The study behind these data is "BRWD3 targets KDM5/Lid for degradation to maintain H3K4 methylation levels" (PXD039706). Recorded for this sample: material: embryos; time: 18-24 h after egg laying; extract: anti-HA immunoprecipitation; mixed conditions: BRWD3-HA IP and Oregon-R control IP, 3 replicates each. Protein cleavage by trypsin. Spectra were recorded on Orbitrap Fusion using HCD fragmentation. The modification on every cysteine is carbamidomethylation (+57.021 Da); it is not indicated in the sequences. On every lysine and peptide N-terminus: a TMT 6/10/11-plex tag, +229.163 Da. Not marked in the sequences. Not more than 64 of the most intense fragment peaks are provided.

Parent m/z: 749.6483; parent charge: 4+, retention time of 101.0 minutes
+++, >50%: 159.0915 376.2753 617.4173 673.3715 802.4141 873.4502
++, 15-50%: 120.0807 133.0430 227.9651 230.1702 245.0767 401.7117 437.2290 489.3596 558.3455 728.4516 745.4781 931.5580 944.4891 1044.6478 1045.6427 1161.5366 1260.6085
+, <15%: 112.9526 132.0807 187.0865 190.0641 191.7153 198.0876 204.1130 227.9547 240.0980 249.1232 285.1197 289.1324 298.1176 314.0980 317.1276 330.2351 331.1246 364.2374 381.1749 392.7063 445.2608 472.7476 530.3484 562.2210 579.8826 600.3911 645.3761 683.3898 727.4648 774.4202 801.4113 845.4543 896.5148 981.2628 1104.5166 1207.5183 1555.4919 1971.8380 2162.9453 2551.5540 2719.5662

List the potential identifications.
QSLDEAACGVFTNSEILWQQIK 99%

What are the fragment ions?
m/z 120.08: immonium F
m/z 133.04: immonium C(cam)
m/z 159.09: immonium W
m/z 230.17: cleaved tag
m/z 245.08: internal DE
m/z 249.12: internal FT
m/z 317.13: internal CGV
m/z 330.24: a1
m/z 331.12: internal NSE
m/z 376.28: y1
m/z 445.26: b2
m/z 489.36: y2
m/z 530.35: a3
m/z 558.35: b3
m/z 600.39: y3-NH3
m/z 617.42: y3
m/z 645.38: a4
m/z 673.37: b4
m/z 727.46: y4-H2O
m/z 728.45: y4-NH3
m/z 745.48: y4
m/z 774.42: a5
m/z 802.41: b5
m/z 845.45: a6
m/z 873.45: b6
m/z 931.56: y5
m/z 944.49: b7
m/z 1044.65: y6
m/z 1045.64: y6 iso1
m/z 1104.52: b8
m/z 1161.54: b9
m/z 1260.61: b10

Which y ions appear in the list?
y1, y2, y3, y4, y5 and y6.

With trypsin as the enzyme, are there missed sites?
None.

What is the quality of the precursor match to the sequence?
Theoretical m/z = 749.6454, thus error = +3.8 ppm.